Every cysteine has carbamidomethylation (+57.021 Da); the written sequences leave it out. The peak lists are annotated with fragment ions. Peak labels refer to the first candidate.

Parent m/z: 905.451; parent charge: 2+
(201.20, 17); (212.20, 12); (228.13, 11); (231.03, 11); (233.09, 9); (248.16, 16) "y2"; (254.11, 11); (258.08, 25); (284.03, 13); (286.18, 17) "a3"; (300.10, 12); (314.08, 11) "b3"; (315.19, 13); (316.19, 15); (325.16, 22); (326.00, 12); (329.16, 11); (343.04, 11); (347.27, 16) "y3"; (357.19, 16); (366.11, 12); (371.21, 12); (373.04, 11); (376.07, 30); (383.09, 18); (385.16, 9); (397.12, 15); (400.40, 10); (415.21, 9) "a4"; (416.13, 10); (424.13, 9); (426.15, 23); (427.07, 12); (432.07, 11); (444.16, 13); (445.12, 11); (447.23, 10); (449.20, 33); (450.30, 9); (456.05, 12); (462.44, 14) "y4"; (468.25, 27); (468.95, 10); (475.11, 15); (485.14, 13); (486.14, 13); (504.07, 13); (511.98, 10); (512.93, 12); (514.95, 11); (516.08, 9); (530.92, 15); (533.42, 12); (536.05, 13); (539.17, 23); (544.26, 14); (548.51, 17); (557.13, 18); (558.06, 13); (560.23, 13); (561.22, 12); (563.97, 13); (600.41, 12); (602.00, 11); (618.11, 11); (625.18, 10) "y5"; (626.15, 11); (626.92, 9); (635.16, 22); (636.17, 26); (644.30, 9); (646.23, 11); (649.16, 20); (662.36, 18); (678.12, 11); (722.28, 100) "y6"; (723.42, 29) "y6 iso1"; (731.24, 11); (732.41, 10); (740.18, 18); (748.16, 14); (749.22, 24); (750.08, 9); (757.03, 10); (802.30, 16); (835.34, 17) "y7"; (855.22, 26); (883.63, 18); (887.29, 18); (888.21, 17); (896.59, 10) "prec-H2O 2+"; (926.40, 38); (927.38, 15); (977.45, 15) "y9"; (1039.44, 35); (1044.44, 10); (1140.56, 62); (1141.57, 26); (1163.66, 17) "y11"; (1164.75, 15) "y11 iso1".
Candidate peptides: {"LAEEGFDAAAIPYDVTK": "99%"}
Modifications: none
Bond coverage: 9 of 16
Source protein: Uncharacterized oxidoreductase YxjF (yxjF, P42317)
Protein positions: 47-63
Species: Bacillus subtilis
Measured neutral mass: 1808.887 Da

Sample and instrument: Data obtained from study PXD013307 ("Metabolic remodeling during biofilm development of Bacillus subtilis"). This one is from Bacillus subtilis subsp. subtilis NCIB 3610 = ATCC 6051 = DSM 10. The sample: strain: NCIB 3610; material: pellicle biofilm cells; time: 32 h. Proteins were digested with trypsin. These are HCD spectra. Fragments were measured at unit resolution, so match them within 0.5 m/z.